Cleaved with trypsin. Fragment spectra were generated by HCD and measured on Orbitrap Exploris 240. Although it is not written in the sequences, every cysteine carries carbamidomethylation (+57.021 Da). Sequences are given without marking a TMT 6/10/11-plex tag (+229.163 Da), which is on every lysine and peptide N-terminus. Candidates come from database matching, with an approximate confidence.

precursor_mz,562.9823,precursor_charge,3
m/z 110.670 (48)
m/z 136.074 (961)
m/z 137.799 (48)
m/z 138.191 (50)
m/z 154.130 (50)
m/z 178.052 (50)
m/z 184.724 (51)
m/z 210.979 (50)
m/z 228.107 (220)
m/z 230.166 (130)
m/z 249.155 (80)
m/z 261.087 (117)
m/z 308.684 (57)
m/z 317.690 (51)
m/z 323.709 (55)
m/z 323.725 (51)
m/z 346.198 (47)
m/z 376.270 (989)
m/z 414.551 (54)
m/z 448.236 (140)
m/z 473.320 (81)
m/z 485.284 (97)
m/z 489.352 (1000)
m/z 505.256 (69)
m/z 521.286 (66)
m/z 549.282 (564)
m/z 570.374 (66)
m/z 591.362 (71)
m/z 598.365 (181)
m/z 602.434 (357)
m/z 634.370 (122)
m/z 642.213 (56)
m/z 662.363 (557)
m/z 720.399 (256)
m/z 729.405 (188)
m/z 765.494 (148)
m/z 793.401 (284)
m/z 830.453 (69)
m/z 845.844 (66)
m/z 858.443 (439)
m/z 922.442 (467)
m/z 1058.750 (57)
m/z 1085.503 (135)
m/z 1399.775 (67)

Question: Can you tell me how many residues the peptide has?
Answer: Length: 10 residues.

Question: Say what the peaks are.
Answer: y1 (376.27) | y2 (489.35) | y3 (602.43) | y4 (765.49) | b2 (448.24) | b3 (549.28) | b4 (662.36) | b5 (793.40) | b6 (922.44) | b7 (1085.50) | b3-CH4SO (485.28) | b4-CH4SO (598.37) | b5-CH4SO (729.41) | b6-CH4SO (858.44) | a3 (521.29) | a4 (634.37) | ME internal (261.09) | immonium Y (136.07) | tag ion (230.17)

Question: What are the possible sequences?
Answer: AM(+15.99)TLMEYLIK 0.99

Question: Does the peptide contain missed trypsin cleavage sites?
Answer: Count: 0.

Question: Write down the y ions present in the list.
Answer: y1, y2, y3 and y4.

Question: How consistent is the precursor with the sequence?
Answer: We calculate m/z 562.9907, so the error is -14.9 ppm.

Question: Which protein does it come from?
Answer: Epsin-1 (Epn1, Q80VP1), residues 77 to 86.